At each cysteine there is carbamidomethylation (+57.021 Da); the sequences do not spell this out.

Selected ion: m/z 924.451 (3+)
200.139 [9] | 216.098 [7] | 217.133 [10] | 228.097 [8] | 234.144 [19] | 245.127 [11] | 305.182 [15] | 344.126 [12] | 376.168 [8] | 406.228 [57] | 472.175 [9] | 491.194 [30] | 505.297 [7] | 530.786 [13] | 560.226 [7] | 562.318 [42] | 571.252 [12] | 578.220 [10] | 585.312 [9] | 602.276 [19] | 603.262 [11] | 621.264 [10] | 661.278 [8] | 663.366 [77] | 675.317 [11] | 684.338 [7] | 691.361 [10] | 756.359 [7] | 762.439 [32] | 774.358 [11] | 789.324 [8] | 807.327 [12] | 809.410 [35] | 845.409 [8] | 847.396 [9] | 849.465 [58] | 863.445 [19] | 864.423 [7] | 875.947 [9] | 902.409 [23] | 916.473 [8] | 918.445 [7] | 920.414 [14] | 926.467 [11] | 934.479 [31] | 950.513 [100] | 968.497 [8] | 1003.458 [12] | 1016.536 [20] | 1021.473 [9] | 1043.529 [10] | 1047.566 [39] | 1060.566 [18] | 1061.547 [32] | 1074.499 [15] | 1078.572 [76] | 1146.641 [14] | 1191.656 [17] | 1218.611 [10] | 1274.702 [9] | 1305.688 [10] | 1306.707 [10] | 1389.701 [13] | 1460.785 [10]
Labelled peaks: 216.098 -> int(TN), 217.133 -> int(PF-CO), 228.097 -> b3-H2O, 234.144 -> y2, 245.127 -> int(PF), 305.182 -> y3, 376.168 -> int(PFM), 406.228 -> y4, 491.194 -> int(PFMD), 505.297 -> y5, 530.786 -> y11-H2O(2+), 562.318 -> y6, 603.262 -> b6-H2O, 621.264 -> b6, 663.366 -> y7, 675.317 -> int(PFMDAL), 762.439 -> y8, 789.324 -> b8-H2O, 807.327 -> b8, 849.465 -> y9, 875.947 -> y18(2+), 902.409 -> b9-H2O, 918.445 -> prec-H2O(3+), 920.414 -> b9, 926.467 -> y19(2+), 950.513 -> y10, 1003.458 -> b10-H2O, 1060.566 -> y11-H2O, 1061.547 -> y11-NH3, 1074.499 -> b11-H2O, 1078.572 -> y11, 1191.656 -> y12, 1305.688 -> y13
Best match: GTSPFMDALTAN[+0.9840]GTTNIQTSVTGVTASK
Conf.: very likely
Modifications: deamidation on N12 | Chemical formula: C116H191N31O45S | Calculated mass: 2770.3331 Da | Precursor neutral mass: 2770.331 Da

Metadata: The sample comes from Homo sapiens. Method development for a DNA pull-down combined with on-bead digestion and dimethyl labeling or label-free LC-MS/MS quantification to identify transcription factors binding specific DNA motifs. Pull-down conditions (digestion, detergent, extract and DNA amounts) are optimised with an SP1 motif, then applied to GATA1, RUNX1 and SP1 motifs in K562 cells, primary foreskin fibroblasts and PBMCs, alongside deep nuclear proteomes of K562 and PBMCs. Recorded for this sample: strain: K562; treatment: none (nuclear proteome); extract: nuclear extract, FASP digest; method: label-free, SAX fractionation; fraction: SAX pH 8. Peptides were produced with trypsin as the protease. Fragmentation was carried out by HCD.